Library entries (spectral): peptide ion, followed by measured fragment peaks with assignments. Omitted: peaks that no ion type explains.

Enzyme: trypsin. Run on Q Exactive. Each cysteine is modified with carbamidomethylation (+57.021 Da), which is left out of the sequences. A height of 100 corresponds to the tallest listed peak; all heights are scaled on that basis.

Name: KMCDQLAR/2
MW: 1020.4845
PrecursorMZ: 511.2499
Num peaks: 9
104.053 10 M immonium
112.087 5 R-NH3 immonium
175.120 44 y1
246.156 6 y2
487.295 29 y4
502.740 9 prec-NH3++
602.323 18 y5
762.358 86 y6
893.403 100 y7
Confidence: 99%

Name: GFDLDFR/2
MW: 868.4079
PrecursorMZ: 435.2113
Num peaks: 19
120.081 94 F immonium
158.093 6 y1-NH3
175.119 14 y1
177.102 100 a2
201.123 7 int(DL-CO)
205.097 18 b2
229.119 3 int(DL)
235.107 5 int(FD-CO)
263.103 6 int(FD)
305.161 7 y2-NH3
320.124 8 b3
322.187 91 y2
344.144 5 int(DLD)
420.186 3 y3-NH3
437.214 12 y3
550.299 17 y4
647.315 3 y5-H2O
648.301 2 y5-NH3
665.325 55 y5
Confidence: 99%